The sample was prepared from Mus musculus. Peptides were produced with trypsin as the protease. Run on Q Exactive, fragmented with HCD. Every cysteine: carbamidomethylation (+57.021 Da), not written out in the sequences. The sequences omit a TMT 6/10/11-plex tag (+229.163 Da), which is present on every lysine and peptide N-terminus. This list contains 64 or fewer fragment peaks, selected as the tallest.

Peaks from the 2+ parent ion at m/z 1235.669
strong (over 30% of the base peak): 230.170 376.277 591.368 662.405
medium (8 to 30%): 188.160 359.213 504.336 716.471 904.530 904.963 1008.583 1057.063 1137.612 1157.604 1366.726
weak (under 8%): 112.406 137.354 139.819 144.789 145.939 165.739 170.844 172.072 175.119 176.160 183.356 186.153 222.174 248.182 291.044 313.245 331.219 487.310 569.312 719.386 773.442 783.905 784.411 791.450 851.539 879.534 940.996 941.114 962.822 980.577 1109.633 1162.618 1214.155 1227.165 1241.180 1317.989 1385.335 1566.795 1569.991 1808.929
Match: Q[+0.9840]KYEETQAELEASQK (prob. 99%)
Modified residues: deamidation on Q1; Chemical formula: C99[13C]12H179N22[15N]3O37; Calculated mass: 2469.3207 Da; Cleavages seen: 13 of 14; Protein match: Myosin-4 (Myh4, Q5SX39); Order not shown by the fragments: T6-Q7
Explained peaks: 230.170 is cleaved tag, 591.368 is y3, 376.277 is y1, 662.405 is y4, 504.336 is y2, 904.530 is y6, 716.471 is b2, 1137.612 is b5, 359.213 is b1, 1366.726 is b7, 904.963 is b11²⁺, 1008.583 is b4, 784.411 is b9²⁺ isotope, 791.450 is y5, 1566.795 is b9, 331.219 is a1, 783.905 is b9²⁺, 851.539 is a3, 487.310 is y2-NH3, 879.534 is b3, 1227.165 is parent-NH3²⁺, 773.442 is y5-H2O, 1808.929 is b11, 980.577 is a4, 719.386 is b8²⁺